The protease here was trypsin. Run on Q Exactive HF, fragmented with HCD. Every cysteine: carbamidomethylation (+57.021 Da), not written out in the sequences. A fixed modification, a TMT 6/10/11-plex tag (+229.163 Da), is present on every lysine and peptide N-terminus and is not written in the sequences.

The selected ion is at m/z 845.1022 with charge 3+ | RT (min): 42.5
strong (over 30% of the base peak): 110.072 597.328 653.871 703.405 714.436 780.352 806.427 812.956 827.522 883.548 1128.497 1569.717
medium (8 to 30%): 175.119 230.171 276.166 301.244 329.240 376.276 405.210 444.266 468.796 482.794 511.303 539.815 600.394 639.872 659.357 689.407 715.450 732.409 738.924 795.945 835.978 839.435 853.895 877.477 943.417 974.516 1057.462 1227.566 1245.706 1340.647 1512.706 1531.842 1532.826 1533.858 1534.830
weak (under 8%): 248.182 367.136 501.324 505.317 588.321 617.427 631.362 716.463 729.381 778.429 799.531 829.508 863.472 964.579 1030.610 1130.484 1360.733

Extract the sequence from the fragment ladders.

At charge 3+, a precursor m/z of 845.1022 gives a neutral mass of 2532.285 Da.

y ions, from the C-terminus, starting at water plus a proton (19.018):
y1 175.119: +156.101 = R
y2 276.166: +101.047 = T
y3 405.210: +129.044 = E
y? 780.352: +375.142 = a stretch that the mass alone does not identify
y? 943.417: +163.065 = Y
y? 1057.462: +114.045 = N
y? 1128.497: +71.035 = A
y? 1227.566: +99.069 = V
y? 1340.647: +113.081 = L/I
y? 1512.706: +172.059 = a mass that would fit D + G
y? 1569.717: +57.011 = G
How far from the last y ion to MH+? 963.58 = a stretch that the mass alone does not identify

b series | from N-terminus | start H+ (1.007):
b1 329.240: +328.233 = V with the terminal +229.16
b? 600.394: +271.154 = a stretch that the mass alone does not identify
b? 714.436: +114.042 = N
b? 827.522: +113.086 = L/I
b? 964.579: +137.057 = H

So far the sequence reads V{271.154}NLHG{172.059}LVANY{375.142}ETR, with masses in place of the unread parts. L = Leu or Ile.

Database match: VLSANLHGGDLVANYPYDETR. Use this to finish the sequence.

LSA weighs 271.153, for the gap of 271.154.
GD weighs 172.048, for the gap of 172.059.
PYD weighs 375.143, for the gap of 375.142.
Peptide mass: 2532.281 Da (calculated).

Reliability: firm
Marked peaks: y1 175.119; y2 276.166; y3 405.210; y6 780.352; y7 943.417; y8 1057.462; y9 1128.497; y10 1227.566; y11 1340.647; y13 1512.706; y14 1569.717; y15²⁺ 853.895; b1 329.240; b4 600.394; b5 714.436; b6 827.522; b7 964.579; b7²⁺ 482.794; b8²⁺ 511.303; b9²⁺ 539.815; b10²⁺ 597.328; b11²⁺ 653.871; b12²⁺ 703.405; b13²⁺ 738.924; b14²⁺ 795.945; b15²⁺ 877.477; b10-H2O²⁺ 588.321; a1 301.244; a6 799.531; prec-NH3³⁺ 839.435; internal HGGD 367.136; H immonium 110.072; tag ion 230.171